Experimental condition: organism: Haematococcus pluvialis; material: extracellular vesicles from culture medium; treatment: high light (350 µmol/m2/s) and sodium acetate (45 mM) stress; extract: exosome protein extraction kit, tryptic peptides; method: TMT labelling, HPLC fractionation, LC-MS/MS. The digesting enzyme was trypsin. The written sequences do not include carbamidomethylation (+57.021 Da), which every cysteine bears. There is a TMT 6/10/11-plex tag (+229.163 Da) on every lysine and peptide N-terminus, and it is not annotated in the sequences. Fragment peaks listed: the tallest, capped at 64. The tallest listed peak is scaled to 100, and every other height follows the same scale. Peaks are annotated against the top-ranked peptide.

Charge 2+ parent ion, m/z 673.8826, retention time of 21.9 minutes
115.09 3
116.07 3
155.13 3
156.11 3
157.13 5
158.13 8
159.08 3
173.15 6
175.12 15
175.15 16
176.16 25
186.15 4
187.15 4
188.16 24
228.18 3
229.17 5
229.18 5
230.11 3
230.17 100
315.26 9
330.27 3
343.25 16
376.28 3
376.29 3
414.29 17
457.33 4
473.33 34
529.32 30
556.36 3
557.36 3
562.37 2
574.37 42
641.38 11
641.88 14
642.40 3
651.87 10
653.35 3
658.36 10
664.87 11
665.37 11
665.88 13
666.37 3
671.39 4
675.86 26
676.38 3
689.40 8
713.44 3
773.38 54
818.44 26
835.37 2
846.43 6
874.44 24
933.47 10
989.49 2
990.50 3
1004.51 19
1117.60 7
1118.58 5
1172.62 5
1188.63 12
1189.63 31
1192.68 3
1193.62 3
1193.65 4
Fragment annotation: 376.28 = y1; 473.33 = y2; 574.37 = y3; 689.40 = y4; 818.44 = y5; 933.47 = y6; 1004.51 = y7; 343.25 = b1; 414.29 = b2; 529.32 = b3; 658.36 = b4; 773.38 = b5; 874.44 = b6; 556.36 = y3-18; 671.39 = y4-18; 315.26 = a1; 846.43 = a6; 664.87 = parent-18(2+); 665.37 = parent-17(2+); 230.17 = intact tag; 665.88 = parent-17(2+) isotope
Ranked matches:
1. LADEDTPK [secure, 99%]
PTMs: only the fixed ones
Elemental formula: C53[13C]8H101N11[15N]2O20
Mass error: +0.9 ppm
Backbone bonds with an ion: 7 of 7
Observed mass: 1345.751 Da
Order taken from the database: none